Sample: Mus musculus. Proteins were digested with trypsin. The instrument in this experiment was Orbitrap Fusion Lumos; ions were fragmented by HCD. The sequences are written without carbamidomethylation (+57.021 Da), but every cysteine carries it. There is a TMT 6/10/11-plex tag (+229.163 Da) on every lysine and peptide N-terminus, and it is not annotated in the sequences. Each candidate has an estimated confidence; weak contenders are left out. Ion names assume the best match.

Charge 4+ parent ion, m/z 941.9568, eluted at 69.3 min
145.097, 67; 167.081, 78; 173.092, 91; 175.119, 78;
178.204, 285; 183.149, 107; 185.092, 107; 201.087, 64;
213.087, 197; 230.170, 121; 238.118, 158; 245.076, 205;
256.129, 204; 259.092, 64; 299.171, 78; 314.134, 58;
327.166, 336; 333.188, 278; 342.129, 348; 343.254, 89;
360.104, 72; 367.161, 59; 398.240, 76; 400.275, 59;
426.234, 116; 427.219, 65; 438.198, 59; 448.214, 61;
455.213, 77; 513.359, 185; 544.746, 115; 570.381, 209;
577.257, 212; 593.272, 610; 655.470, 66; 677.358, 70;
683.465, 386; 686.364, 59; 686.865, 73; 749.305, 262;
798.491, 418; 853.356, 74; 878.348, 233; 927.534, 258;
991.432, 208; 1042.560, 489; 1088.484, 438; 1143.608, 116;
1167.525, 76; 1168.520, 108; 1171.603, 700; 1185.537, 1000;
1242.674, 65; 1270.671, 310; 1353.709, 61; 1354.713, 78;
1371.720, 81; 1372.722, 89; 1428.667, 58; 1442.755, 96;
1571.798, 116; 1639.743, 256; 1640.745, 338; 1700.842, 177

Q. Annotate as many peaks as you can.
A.
175.119	y1
333.188	y3
448.214	y4
577.257	y5
749.305	y7
878.348	y8
991.432	y9
1088.484	y10
544.746	y10++
1185.537	y11
593.272	y11++
1639.743	y15
343.254	b1
400.275	b2
513.359	b3
570.381	b4
683.465	b5
798.491	b6
927.534	b7
1042.560	b8
1171.603	b9
1270.671	b10
1371.720	b11
1442.755	b12
1571.798	b13
1700.842	b14
1167.525	y11-H2O
1168.520	y11-NH3
1353.709	b11-H2O
655.470	a5
1143.608	a9
1242.674	a10
145.097	internal TA-CO
167.081	internal PS-H2O
173.092	internal TA
185.092	internal PS
201.087	internal AE
213.087	internal PD
238.118	internal PSA-H2O
245.076	internal DE
256.129	internal PSA
259.092	internal EE
314.134	internal EPS
327.166	internal PSAA
342.129	internal PDE
360.104	internal DED
426.234	internal PSAAV
455.213	internal PDEI
230.170	intact tag
1354.713	b11-H2O iso1
1372.722	b11 iso1
1640.745	y15 iso1

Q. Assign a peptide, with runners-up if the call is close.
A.
1. LGLGIDEDEVTAEEPSAAVPDEIPPLEGDEDASR 99%

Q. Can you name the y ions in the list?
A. y1, y3, y4, y5, y7, y8, y9, y10, y11 and y15.

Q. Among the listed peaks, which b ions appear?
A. b1, b2, b3, b4, b5, b6, b7, b8, b9, b10, b11, b12, b13 and b14.